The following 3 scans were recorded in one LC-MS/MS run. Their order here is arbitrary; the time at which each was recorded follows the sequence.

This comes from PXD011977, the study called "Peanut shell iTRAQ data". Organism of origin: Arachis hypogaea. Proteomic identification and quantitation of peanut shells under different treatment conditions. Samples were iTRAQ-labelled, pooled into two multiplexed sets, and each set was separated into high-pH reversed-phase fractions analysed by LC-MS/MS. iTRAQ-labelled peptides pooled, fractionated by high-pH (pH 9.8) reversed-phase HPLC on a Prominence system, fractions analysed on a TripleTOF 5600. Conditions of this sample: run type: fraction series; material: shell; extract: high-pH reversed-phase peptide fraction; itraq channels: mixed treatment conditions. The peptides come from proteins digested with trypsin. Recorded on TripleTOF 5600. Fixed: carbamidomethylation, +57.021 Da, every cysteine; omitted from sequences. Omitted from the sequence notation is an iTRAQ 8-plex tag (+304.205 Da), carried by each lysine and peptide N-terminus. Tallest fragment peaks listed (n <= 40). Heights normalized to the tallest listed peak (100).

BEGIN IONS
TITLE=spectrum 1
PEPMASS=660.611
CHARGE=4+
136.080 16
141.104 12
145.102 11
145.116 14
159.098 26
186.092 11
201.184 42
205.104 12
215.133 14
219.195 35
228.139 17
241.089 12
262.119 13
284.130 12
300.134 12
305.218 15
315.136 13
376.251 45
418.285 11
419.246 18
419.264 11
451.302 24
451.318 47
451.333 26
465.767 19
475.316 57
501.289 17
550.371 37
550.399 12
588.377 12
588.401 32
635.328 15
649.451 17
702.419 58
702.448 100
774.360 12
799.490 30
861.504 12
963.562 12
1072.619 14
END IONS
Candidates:
- AVLNPMAAMFGGIVGQEVVK - 0.99
Fragment annotation: [(451.318, "y1"), (649.451, "y3"), (963.562, "y6"), (588.377, "y8(2+)"), (376.251, "b1"), (475.316, "b2"), (588.401, "b3"), (702.448, "b4"), (799.490, "b5"), (1072.619, "b8"), (262.119, "FGG internal")]
RT (min): 55.6

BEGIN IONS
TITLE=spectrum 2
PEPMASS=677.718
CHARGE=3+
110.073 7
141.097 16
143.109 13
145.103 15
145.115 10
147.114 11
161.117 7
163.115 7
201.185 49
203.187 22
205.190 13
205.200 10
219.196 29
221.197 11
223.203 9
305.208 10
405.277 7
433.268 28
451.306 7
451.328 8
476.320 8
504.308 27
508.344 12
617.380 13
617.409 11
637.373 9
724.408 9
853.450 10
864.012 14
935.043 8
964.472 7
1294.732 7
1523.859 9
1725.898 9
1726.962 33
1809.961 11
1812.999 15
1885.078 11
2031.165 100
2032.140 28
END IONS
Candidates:
- QAIKEESEGK - 0.99
Fragment annotation: [(508.344, "y2"), (637.373, "y3"), (724.408, "y4"), (853.450, "y5"), (433.268, "b1"), (504.308, "b2"), (617.380, "b3"), (1523.859, "b8"), (964.472, "y6-H2O"), (405.277, "a1"), (476.320, "a2"), (2031.165, "parent"), (305.208, "intact tag")]
RT (min): 6.2

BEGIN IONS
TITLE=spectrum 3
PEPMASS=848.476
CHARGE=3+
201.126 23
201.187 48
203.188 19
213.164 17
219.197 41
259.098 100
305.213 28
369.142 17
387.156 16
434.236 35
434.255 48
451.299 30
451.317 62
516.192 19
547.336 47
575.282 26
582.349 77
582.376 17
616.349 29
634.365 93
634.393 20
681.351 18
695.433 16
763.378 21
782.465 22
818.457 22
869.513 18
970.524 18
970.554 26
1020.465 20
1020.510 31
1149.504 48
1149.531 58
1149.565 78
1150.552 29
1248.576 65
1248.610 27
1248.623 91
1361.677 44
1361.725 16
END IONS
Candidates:
- ELSPSSDEVIIVTSSLMK - 0.99
Fragment annotation: [(451.317, "y1"), (582.349, "y2"), (695.433, "y3"), (782.465, "y4"), (869.513, "y5"), (970.554, "y6"), (434.255, "b1"), (547.336, "b2"), (634.365, "b3"), (818.457, "b5"), (1020.510, "b7"), (1149.565, "b8"), (1248.623, "b9"), (1361.725, "b10"), (616.349, "b3-H2O"), (516.192, "PSSDE internal"), (305.213, "intact tag")]
RT (min): 45.2